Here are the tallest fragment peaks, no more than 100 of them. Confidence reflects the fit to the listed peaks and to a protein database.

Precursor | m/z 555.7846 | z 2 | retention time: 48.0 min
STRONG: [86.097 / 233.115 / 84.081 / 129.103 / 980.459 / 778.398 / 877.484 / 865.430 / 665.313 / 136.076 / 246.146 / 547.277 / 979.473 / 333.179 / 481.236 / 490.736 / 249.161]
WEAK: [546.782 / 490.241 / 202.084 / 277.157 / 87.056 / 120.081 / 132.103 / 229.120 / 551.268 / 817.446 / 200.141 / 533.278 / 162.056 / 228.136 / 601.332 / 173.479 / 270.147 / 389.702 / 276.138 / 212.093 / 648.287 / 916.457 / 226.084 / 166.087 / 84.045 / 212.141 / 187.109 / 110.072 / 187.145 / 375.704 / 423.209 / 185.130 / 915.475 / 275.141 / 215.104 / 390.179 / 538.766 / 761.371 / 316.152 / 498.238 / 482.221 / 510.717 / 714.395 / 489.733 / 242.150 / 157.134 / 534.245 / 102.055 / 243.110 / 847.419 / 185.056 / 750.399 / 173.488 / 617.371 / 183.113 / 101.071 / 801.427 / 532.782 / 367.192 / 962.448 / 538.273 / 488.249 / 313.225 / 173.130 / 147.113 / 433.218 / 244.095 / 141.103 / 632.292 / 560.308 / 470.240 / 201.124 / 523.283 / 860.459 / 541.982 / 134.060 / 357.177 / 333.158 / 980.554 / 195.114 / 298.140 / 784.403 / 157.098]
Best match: KM[Oxidation]FQNISNI
Assignment confidence: 99%
PTMs: oxidation on M2 | Chemical formula: C48H79N13O15S | Calculated mass: 1109.5539 Da | Intensity explained: 54% | Bonds covered: 7 of 8 | Protein match: G-protein coupled receptor-associated sorting protein 2 (GPRASP2, Q96D09) | Organism: Homo sapiens | Neutral mass: 1109.555 Da | Residues whose order the peaks leave open: K1-M2
Marked peaks: L/I immonium at 86.097; K-NH3 immonium at 84.081; b6 at 778.398; b7 at 865.430; b5 at 665.313; y2 at 246.146; precursor-NH3++ at 547.277; b8 at 979.473; y3 at 333.179; b8-H2O++ at 481.236; precursor-H2O++ at 546.782; b8++ at 490.241; int SN at 202.084; N immonium at 87.056; F immonium at 120.081; y1 at 132.103; y2-NH3 at 229.120; b4 at 551.268; y2-H2O at 228.136; b6++ at 389.702; b2 at 276.138; b5-NH3 at 648.287; Q-NH3 immonium at 84.045; b2-CH4SO at 212.141; b3 at 423.209; b8-CH4SO at 915.475; int FQN at 390.179; b6-NH3 at 761.371; y3-NH3 at 316.152; b6-CH4SO at 714.395; b4-NH3 at 534.245; int QN at 243.110; b7-H2O at 847.419; a6 at 750.399; int IS-H2O at 183.113; Q immonium at 101.071; b7-CH4SO at 801.427; b8-NH3 at 962.448; int IS-CO at 173.130; b7++ at 433.218; y5 at 560.308; int IS at 201.124; b5++ at 333.158

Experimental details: The analysed material came from Homo sapiens. Sample conditions: run type: fraction series; strain: SK-N-MC expressing HLA-A*02:01; material: cells; health: Ewing sarcoma; treatment: interferon gamma; dose: 100 IU/mL; time: 24 h; extract: HLA class I peptides (bb7.2 immunoprecipitation); fraction: 1. Sample preparation did not include digestion with a protease. Which instrument and fragmentation? Orbitrap Fusion and HCD.